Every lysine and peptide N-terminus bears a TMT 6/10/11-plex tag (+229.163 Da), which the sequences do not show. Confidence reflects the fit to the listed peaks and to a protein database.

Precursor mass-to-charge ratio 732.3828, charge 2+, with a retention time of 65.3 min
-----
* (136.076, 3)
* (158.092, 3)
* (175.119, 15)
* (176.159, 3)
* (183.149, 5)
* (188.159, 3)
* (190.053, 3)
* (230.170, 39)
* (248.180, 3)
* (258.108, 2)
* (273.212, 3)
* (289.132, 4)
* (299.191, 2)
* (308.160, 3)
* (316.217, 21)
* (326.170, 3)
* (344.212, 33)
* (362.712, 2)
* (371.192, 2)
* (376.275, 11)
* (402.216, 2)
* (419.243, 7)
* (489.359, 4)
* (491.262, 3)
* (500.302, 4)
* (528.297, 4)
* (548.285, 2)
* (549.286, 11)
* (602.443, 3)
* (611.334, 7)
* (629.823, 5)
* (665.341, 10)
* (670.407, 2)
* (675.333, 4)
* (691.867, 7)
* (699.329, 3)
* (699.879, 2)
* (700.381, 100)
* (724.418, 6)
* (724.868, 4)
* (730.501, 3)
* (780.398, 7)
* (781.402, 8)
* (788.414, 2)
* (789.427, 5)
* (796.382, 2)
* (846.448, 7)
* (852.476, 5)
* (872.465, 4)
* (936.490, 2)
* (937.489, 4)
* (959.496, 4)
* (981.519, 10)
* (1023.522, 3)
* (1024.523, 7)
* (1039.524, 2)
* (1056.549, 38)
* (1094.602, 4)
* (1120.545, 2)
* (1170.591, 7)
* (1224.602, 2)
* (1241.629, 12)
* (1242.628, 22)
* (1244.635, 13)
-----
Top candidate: NPSM[+15.9949]LQELMR
Probability correct: 0.99
Elemental formula: C58[13C]4H107N16[15N]O19S2; Theoretical neutral mass: 1462.7475 Da; Precursor mass error: +2.4 ppm; Bond coverage: 7 of 9; Taxon: Drosophila melanogaster; Neutral mass: 1462.751 Da; Residues whose order the peaks leave open: P2-S3, L8-M9
Ions assigned: y1 (175.119), y3 (419.243), y4 (548.285), y6 (789.427), y9 (1120.545), b1 (344.212), b3 (528.297), b4 (675.333), b5 (788.414), y1-NH3 (158.092), y2-NH3 (289.132), y3-NH3 (402.216), y7-CH4SO (872.465), y8-CH4SO (959.496), y9-CH4SO (1056.549), b4-CH4SO (611.334), b5-CH4SO (724.418), b6-CH4SO (852.476), b7-CH4SO (981.519), b8-CH4SO (1094.602), a1 (316.217), a3 (500.302), precursor-CH4SO(2+) (700.381), internal-LQE (371.192), intact tag (230.170)

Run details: Species sampled: Drosophila melanogaster. Recorded for this sample: run type: fraction series; strain: w1118; material: thorax (skeletal muscle), male; mixed conditions: age 1 week and 8 weeks; fraction: 2. The peptides result from digestion with trypsin. The peptide ions were fragmented by HCD; the mass spectrometer was Orbitrap Fusion.